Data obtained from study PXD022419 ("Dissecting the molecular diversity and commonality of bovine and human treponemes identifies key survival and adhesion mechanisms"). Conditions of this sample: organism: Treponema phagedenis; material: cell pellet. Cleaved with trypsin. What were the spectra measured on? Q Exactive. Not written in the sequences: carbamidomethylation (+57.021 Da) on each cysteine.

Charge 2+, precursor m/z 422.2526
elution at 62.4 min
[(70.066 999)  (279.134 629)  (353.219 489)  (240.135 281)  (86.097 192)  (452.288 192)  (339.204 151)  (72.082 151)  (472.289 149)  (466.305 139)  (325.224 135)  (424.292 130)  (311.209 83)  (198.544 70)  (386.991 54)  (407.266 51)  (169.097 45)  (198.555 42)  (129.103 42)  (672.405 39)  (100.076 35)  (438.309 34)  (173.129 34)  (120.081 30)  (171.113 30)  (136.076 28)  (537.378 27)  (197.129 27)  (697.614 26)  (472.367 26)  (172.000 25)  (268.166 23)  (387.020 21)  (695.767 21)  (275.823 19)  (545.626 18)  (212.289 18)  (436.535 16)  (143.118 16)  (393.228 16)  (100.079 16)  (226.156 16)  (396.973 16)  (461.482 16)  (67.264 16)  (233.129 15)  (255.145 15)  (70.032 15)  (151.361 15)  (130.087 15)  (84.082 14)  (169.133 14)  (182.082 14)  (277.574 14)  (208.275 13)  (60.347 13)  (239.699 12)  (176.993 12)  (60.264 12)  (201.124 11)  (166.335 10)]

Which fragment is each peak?
70.066: imm(P)
72.082: imm(V)
86.097: imm(L/I)
136.076: imm(Y)
169.097: internal-PA
169.133: a2
182.082: y1
197.129: b2
240.135: internal-PAA
268.166: b3
279.134: y2
311.209: a4
339.204: b4
353.219: internal-PAAL
424.292: a5
452.288: b5
466.305: internal-PAALI

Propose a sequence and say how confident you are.
  VPAALIPY [98%]

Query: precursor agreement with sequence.
The deviation from the calculated m/z of 422.2524 is +0.5 ppm.

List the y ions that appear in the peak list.
y1 and y2.

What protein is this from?
Serine--tRNA ligase (serS, A0A0B7GRK3, Treponema phagedenis), residues 412 to 419.